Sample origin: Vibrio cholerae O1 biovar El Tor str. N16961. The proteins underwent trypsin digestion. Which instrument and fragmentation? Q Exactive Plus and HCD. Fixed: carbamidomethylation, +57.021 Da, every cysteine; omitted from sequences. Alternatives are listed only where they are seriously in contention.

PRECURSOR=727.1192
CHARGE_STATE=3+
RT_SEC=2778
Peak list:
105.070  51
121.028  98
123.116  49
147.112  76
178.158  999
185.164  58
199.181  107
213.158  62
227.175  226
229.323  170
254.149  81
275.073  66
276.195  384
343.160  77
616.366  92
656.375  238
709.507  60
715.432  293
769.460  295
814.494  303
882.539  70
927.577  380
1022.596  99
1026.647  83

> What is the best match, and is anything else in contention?
IIVQMAIIASLVIVVDQILK 0.99

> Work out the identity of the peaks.
147.11: y(1), 185.16: int. IV-CO, 199.18: a(2), 213.16: int. IV, 227.18: b(2), 343.16: int. VDQ, 616.37: y(5), 656.38: b(6), 715.43: y(6), 769.46: b(7), 814.49: y(7), 882.54: b(8), 927.58: y(8), 1022.60: b(10)-H2O, 1026.65: y(9)

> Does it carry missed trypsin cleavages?
Zero.